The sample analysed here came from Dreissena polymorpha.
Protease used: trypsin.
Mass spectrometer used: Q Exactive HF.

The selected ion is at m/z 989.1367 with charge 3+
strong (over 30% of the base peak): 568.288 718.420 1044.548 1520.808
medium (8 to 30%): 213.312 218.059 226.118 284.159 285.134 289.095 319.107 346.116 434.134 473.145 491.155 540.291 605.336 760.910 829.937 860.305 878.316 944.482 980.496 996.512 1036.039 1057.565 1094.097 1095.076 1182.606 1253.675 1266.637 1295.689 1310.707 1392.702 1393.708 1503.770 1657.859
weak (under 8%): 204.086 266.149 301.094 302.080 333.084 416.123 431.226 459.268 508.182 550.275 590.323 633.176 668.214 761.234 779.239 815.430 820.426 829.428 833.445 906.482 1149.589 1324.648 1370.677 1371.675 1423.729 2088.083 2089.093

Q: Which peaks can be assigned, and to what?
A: 605.34 = y5, 718.42 = y6, 833.45 = y7, 996.51 = y8, 1182.61 = y10, 1295.69 = y11, 1520.81 = y13, 760.91 = y13^2, 1657.86 = y14, 829.43 = y14^2, 2088.08 = y18, 1044.55 = y18^2, 1266.64 = y22^2, 218.06 = b2, 319.11 = b3, 434.13 = b4, 491.16 = b5, 779.24 = b7, 878.32 = b8, 815.43 = y7-H2O, 1503.77 = y13-NH3, 820.43 = y14-H2O^2, 1036.04 = y18-NH3^2, 1149.59 = y20-NH3^2, 301.09 = b3-H2O, 416.12 = b4-H2O, 473.15 = b5-H2O, 633.18 = b6-H2O, 761.23 = b7-H2O, 860.31 = b8-H2O, 226.12 = PQ internal, 266.15 = VPS-H2O internal, 284.16 = VPS internal, 285.13 = FH internal, 289.10 = C[Carbamidomethyl]Q internal, 333.08 = DGC[Carbamidomethyl] internal, 346.12 = GC[Carbamidomethyl]Q internal, 431.23 = PSVF internal, 568.29 = PSVFH internal, 2089.09 = y18 isotope

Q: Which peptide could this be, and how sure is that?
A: C[Carbamidomethyl]GTDGC[Carbamidomethyl]QVPSVFHPQLSVYDISSQRK
P(correct): 99%
Runners-up: none

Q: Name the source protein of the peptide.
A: EGF-like domain-containing protein (DPMN_152491, A0A9D4J7Z3), residues 160 to 185 (not unique: other genes encoding it, 1).

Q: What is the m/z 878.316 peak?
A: The ion observed at m/z 878.316 is b8. It represents the first 8 residues (CGTDGCQV), charge 1+.